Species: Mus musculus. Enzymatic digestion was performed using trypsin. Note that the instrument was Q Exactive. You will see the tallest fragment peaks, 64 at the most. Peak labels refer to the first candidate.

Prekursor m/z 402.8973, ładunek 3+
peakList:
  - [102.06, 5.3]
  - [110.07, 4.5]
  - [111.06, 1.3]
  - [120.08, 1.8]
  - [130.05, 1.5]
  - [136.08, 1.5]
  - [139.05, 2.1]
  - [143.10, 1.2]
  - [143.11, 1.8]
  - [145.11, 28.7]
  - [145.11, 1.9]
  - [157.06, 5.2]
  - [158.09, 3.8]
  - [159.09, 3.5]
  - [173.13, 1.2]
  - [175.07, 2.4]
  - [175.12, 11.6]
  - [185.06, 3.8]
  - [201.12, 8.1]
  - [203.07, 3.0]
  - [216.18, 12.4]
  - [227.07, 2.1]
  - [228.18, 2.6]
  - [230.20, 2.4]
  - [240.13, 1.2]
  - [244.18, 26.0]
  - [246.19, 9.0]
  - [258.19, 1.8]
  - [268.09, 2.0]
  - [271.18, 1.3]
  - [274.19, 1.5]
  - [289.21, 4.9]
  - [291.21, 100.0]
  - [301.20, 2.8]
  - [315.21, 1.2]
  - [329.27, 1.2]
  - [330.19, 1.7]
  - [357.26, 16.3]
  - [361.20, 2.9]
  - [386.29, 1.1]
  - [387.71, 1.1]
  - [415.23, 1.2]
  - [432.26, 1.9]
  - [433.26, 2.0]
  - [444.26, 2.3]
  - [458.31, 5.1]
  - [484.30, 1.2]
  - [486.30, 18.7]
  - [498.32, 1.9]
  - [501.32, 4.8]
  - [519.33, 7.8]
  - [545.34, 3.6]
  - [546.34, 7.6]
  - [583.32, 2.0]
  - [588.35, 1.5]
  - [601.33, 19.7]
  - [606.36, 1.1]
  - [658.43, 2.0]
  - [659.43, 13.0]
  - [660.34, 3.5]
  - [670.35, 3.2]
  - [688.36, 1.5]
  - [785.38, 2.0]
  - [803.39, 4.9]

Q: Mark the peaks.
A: 102.06 is imm. E, 145.11 is whole tag, 175.07 is internal-DS-CO, 185.06 is internal-DS-H2O, 203.07 is internal-DS, 216.18 is a1, 244.18 is b1, 274.19 is y1-NH3, 291.21 is y1, 329.27 is a2, 357.26 is b2, 361.20 is y5++, 386.29 is y2-H2O, 458.31 is a3, 486.30 is b3, 501.32 is y3-H2O, 519.33 is y3, 583.32 is b4-H2O, 588.35 is y4-H2O, 601.33 is b4, 606.36 is y4, 670.35 is b5-H2O, 688.36 is b5, 785.38 is b6-H2O, 803.39 is b6

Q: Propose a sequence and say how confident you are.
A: [iTRAQ4plex]-VLEDSDLK[iTRAQ4plex] [99%]

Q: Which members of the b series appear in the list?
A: b1, b2, b3, b4, b5 and b6.

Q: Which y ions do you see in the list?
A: y1, y3, y4 and y5.

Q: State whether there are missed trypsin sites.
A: The peptide contains none.